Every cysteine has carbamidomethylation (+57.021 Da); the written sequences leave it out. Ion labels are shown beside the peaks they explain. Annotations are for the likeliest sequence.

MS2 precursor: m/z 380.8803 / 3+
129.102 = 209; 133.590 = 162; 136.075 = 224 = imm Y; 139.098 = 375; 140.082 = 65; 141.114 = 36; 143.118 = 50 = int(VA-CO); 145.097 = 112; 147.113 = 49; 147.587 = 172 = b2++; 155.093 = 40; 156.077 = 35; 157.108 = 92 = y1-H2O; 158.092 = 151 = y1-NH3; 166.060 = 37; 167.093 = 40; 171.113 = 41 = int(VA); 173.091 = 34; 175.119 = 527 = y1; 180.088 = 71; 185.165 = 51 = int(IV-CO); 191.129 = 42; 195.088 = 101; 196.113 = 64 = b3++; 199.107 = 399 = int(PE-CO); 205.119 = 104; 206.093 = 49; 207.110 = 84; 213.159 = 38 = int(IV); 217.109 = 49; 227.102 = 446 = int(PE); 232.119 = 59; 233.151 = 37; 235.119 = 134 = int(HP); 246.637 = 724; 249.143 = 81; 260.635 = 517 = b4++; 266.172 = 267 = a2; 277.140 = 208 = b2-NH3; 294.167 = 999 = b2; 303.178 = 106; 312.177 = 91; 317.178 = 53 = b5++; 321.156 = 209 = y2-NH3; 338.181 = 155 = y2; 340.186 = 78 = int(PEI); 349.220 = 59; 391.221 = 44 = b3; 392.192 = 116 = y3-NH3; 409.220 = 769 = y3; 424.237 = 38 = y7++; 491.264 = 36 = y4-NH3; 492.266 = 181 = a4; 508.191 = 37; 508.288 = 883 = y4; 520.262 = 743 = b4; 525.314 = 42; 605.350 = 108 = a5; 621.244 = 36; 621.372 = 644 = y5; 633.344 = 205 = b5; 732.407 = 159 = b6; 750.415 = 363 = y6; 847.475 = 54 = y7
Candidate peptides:
1. RHPEIVAYR, probability 99%
PTMs: none; Theoretical neutral mass: 1139.6200 Da; Matched intensity: 76%; Bond coverage: 7 of 8; From protein: Succinate--CoA ligase [ADP-forming] subunit beta (sucC, Q1LR71); Residues: 225-233; Protein's organism: Cupriavidus metallidurans; Measured neutral mass: 1139.619 Da; Peptide ends: one end was not made by the enzyme; Order taken from the database: R1-H2

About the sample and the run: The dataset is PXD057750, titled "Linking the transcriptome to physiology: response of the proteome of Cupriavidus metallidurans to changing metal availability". organism=Cupriavidus metallidurans CH34. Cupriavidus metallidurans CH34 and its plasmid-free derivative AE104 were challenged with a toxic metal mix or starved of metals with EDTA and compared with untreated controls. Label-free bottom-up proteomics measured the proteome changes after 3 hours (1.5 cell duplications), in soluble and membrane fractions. Experimental condition: medium: Tris-buffered mineral salt medium with sodium gluconate. Protein cleavage by trypsin. Which instrument and fragmentation? Orbitrap Exploris 480 and HCD.